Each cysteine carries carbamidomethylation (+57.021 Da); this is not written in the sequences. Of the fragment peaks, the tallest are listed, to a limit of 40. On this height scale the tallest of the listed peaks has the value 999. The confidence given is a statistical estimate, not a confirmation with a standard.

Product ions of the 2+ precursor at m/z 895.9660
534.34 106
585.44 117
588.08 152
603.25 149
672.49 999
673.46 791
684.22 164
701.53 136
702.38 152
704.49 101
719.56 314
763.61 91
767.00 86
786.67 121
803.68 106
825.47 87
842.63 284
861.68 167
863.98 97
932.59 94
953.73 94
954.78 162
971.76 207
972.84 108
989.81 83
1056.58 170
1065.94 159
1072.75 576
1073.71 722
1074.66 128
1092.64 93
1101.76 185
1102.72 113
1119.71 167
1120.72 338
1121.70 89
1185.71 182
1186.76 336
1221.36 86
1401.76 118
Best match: ATFASQITT[Formyl]GIPIAESR (40%); else something else (60%)
Interpreted peaks: y6 (672.49) | b7-18 (701.53) | b7-17 (702.38) | b7 (719.56) | b8-17 (803.68) | y8 (842.63) | b9-17 (932.59) | y9-18 (953.73) | y9 (971.76) | y9 13C (972.84) | y10 (1072.75) | b11-18 (1101.76) | b11 (1119.71) | y11 (1185.71)

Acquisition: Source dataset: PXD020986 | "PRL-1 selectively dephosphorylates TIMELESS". Organism of origin: Drosophila melanogaster. The sample: strain: S2; material: cells, immunoprecipitated gel band. Protease: trypsin. The peptide ions were fragmented by CID; the mass spectrometer was LTQ Orbitrap Elite. Fragment masses are of low resolution, good to about 0.5 m/z.